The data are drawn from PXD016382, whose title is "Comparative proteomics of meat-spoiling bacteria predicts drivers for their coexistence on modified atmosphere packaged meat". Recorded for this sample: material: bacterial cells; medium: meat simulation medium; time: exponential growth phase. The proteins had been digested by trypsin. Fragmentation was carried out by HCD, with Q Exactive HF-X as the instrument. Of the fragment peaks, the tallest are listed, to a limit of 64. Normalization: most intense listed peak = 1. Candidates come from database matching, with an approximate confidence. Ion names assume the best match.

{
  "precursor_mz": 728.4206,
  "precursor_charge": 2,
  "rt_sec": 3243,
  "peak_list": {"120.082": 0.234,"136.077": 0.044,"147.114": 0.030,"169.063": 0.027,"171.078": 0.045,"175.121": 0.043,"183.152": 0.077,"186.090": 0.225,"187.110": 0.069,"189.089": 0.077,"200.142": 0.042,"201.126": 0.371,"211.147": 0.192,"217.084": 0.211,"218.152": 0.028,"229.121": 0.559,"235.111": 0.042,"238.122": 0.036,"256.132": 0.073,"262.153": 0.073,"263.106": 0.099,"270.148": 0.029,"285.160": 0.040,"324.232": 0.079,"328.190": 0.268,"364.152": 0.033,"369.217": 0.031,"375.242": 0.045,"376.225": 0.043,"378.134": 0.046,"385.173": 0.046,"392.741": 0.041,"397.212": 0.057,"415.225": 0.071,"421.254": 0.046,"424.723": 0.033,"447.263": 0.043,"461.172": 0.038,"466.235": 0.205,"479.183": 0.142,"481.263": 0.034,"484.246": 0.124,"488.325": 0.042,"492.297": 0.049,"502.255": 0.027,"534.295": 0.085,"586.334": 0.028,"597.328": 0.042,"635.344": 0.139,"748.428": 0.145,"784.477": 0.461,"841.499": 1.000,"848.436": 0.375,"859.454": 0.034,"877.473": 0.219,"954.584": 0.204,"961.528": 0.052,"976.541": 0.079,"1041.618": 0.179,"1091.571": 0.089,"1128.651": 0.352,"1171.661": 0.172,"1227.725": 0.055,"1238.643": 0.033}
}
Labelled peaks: {"175.121": "y1 +R", "262.153": "y2 +S", "375.242": "y3 +I", "488.325": "y4 +I", "784.477": "y7 +PAQ", "392.741": "y7(2+)", "841.499": "y8 +G", "421.254": "y8(2+)", "954.584": "y9 +I", "1041.618": "y10 +S", "1128.651": "y11 +S", "1227.725": "y12 +V", "229.121": "b2 +DI", "328.190": "b3 +V", "415.225": "b4 +S", "502.255": "b5 +S", "397.212": "b4-H2O", "484.246": "b5-H2O", "597.328": "b6-H2O", "201.126": "a2", "187.110": "VS internal"}
Sequence: DIVSSIGPAQIISR (prob. 99%)
Modifications: none
Chemical formula: C63H110N18O21
Calculated mass: 1454.8093 Da
Error: +11.9 ppm
Explained intensity: 52%
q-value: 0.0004
Neutral mass: 1454.827 Da
Order not fixed by the main ion series: D1-I2, P8-Q10